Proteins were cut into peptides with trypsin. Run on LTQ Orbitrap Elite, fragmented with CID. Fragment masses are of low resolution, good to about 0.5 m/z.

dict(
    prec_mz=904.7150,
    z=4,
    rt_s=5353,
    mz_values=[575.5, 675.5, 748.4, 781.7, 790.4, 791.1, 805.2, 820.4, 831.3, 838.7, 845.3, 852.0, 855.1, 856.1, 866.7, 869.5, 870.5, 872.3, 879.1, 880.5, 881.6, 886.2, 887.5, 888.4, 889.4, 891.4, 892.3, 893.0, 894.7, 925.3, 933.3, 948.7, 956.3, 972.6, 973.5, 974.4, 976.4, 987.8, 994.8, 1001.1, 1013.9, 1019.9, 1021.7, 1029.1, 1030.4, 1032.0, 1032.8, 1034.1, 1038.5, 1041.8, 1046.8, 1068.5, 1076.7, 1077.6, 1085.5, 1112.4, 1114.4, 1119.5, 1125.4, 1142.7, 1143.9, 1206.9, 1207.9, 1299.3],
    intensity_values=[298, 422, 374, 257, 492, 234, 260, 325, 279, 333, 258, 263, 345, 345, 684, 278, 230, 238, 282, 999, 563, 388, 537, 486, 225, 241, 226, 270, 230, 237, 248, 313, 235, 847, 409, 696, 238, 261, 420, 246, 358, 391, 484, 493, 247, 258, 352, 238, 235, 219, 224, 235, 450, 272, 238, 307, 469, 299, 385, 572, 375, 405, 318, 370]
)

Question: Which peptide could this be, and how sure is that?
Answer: NKFNMLASIGQGAGGLLLAGHTDTVPFDDGRWTR (confidence 90%)

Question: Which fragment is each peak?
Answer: y9^2+ 575.5; y5 675.5; b6 748.4; y6 790.4; y14^2+ 852.0; y25^3+ 866.7; y17^2+ 972.6; y29^3+ 994.8; y18^2+ 1029.1; y30^3+ 1038.5; b22^2+ or b10 1076.7; y20^2+ or b32^3+ 1114.4; y32^3+ or b23-H2O^2+ 1125.4; y21^2+ 1142.7; y23^2+ 1206.9; y25^2+ 1299.3

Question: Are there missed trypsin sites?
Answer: Uncut after K2 and R31; total 2.

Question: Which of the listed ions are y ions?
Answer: y5, y6, y9, y14, y17, y18, y21, y23, y25, y29 and y30.

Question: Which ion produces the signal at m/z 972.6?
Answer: Assignment for m/z 972.6: y17^2+, i.e. the last 17 residues (LAGHTDTVPFDDGRWTR), charge 2+.